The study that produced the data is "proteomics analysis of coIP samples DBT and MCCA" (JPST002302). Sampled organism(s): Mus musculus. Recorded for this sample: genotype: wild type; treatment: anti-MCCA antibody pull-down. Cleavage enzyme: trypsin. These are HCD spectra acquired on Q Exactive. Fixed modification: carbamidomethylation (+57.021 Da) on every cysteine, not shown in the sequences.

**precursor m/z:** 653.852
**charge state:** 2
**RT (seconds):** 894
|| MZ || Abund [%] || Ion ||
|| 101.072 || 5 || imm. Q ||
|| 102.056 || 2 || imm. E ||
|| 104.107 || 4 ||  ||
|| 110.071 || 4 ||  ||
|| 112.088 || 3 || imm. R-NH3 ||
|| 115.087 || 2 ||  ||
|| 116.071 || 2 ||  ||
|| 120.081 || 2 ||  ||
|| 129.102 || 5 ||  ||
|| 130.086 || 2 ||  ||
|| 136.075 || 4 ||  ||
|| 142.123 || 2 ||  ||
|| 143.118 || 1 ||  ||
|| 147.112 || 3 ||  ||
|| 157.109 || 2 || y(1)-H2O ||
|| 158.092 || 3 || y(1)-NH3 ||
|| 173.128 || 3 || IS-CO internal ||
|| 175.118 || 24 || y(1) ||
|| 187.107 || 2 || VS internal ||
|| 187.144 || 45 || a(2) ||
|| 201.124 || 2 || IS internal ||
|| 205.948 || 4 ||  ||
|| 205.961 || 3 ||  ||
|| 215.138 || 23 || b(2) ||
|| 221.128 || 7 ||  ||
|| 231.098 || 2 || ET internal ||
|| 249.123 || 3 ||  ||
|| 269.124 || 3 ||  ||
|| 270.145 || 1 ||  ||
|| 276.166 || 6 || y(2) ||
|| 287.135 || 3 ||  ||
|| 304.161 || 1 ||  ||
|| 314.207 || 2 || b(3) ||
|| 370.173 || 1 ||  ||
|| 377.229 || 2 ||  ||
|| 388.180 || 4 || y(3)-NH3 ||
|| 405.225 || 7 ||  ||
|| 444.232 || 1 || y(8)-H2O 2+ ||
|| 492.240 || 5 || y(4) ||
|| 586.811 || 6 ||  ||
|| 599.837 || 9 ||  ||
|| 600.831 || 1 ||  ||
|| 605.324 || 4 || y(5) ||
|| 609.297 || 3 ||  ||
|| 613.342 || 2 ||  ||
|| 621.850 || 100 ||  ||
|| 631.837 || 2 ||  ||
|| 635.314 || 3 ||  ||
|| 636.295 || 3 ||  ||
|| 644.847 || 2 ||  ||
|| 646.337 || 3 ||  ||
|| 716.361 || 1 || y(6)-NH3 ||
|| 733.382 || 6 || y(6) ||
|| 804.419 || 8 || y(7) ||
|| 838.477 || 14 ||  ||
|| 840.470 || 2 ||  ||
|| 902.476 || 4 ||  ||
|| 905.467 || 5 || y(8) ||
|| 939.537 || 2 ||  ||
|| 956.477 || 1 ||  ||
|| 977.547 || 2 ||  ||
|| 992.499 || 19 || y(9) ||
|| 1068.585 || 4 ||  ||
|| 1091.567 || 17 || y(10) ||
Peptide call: TIVSTAQISETR with an M+1 precursor 0.90
Elemental formula: C54H96N16O21; Calculated mass: 1304.6936 Da; Bonds covered: 9 of 11; Precursor neutral mass: 1305.689 Da (M+1 peak)